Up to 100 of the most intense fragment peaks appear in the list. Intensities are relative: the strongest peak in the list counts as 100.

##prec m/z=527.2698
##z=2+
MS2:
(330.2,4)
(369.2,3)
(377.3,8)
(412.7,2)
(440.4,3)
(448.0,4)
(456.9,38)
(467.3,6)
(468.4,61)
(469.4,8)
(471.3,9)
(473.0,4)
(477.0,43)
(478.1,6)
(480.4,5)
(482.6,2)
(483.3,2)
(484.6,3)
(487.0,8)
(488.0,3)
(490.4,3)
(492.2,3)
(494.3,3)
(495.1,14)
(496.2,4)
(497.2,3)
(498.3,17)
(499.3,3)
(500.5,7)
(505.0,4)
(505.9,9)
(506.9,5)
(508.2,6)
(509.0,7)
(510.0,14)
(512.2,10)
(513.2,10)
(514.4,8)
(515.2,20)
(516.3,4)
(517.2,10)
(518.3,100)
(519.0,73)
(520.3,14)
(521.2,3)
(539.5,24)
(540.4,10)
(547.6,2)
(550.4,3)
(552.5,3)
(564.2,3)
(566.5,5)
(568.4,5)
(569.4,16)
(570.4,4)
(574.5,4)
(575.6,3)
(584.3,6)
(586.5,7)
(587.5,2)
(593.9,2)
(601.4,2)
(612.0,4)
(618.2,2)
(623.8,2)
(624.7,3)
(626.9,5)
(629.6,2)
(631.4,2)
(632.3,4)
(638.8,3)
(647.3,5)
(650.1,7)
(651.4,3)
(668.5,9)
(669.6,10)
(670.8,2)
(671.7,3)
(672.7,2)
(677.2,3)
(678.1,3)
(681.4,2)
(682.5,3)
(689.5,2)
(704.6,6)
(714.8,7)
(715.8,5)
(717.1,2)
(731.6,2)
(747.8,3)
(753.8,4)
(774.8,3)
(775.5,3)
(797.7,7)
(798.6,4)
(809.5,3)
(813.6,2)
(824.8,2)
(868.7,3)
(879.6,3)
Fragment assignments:
468.4	y4
539.5	y5
668.5	y6
515.2	b5
879.6	b9
369.2	b4-NH3
498.3	b5-NH3
569.4	b6-NH3
518.3	precursor-H2O++
469.4	y4 isotope
499.3	b5-NH3 isotope
516.3	b5 isotope
540.4	y5 isotope
570.4	b6-NH3 isotope
Top candidate: QGAEEAPPVR, probability 99%
PTMs: none
Molecular formula: C44H72N14O16
Explained intensity: 35%
Backbone bonds with an ion: 4 of 9
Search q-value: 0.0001
Species: Selaginella moellendorffii
Observed mass: 1052.525 Da

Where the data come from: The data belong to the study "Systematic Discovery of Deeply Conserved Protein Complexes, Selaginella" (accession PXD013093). The sample was sourced from Selaginella moellendorffii. Experimental condition: run type: fraction series; material: green tissue; extract: native protein extract, size exclusion chromatography; fraction: SEC fraction 26. Proteins were proteolysed with trypsin. Recorded on Orbitrap Fusion Lumos. Fragment masses are of low resolution, good to about 0.5 m/z.